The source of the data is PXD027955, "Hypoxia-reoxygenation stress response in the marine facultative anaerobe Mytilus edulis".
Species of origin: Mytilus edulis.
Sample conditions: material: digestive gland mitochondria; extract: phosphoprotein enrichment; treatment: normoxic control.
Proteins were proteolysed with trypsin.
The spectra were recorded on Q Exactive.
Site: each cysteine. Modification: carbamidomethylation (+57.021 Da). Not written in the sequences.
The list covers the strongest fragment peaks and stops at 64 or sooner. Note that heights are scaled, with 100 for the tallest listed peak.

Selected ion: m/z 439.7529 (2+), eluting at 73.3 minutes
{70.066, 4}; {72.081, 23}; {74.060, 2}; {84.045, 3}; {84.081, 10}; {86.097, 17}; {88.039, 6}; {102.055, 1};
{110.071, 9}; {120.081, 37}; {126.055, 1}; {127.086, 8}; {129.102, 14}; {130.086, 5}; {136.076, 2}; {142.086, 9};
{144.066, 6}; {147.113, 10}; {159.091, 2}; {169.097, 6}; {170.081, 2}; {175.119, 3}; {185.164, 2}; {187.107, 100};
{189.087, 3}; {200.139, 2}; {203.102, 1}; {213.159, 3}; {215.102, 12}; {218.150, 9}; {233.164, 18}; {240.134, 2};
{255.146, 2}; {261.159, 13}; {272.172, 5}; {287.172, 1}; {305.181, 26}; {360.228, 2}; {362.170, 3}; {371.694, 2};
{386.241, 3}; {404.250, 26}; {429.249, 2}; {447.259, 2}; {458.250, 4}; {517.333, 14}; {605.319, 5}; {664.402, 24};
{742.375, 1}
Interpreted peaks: 147.11: y1+, 218.15: y2+, 305.18: y3+, 404.25: y4+, 517.33: y5+, 664.40: y6+, 215.10: b2+, 362.17: b3+, 129.10: y1-H2O+, 130.09: y1-NH3+, 200.14: y2-H2O+, 287.17: y3-H2O+, 386.24: y4-H2O+, 88.04: a1+, 187.11: a2+, 185.16: int. IV-CO, 213.16: int. IV, 233.16: int. FI-CO, 261.16: int. FI, 360.23: int. VFI, 447.26: int. FIVS, 72.08: imm(V), 84.08: imm(K-NH3), 86.10: imm(L/I), 120.08: imm(F)
Possible peptides:
1. DVFIVSAK [high]
PTMs: none
Elemental formula: C41H67N9O12
Calculated monoisotopic mass: 877.4909 Da
Matched intensity: 81%